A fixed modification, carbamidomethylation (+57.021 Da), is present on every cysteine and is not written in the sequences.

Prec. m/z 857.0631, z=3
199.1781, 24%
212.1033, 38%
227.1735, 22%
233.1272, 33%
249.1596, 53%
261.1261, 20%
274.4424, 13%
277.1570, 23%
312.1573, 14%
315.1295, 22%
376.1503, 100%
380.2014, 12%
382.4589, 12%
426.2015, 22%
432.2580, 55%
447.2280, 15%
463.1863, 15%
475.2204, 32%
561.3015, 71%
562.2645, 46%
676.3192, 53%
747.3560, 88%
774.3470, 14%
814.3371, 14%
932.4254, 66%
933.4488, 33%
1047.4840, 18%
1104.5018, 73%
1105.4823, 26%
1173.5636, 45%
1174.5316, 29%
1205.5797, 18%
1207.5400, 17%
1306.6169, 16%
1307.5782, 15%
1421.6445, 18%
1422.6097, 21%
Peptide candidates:
  IYPYDVSPNVDTTGDGQADEGSLR (highly likely)
Chemical formula: C109H165N29O43
Explained intensity: 64%
Cleavages seen: 8 of 23
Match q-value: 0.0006
Protein match: Band 7 domain-containing protein (SP_2132, A0A0H2US28)
Protein's organism: Streptococcus pneumoniae
Measured neutral mass: 2568.167 Da
Annotation: 212.1033 [PN internal]; 233.1272 [YP-CO internal]; 249.1596 [a2+]; 261.1261 [YP internal]; 277.1570 [b2+]; 315.1295 [QAD internal]; 376.1503 [PYD internal]; 426.2015 [PNVD internal]; 432.2580 [y4+]; 475.2204 [PYDV internal]; 561.3015 [y5+]; 676.3192 [y6+]; 747.3560 [y7+]; 932.4254 [y9+]; 1047.4840 [y10+]; 1104.5018 [y11+]

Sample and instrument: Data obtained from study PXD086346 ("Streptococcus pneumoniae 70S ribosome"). The sample analysed here came from Streptococcus pneumoniae TIGR4. The sample: strain: TIGR4; material: purified 70S ribosome; genotype: wild type; extract: in-gel trypsin digest, three gel slices. The protease used was trypsin. The instrument used was Q Exactive HF.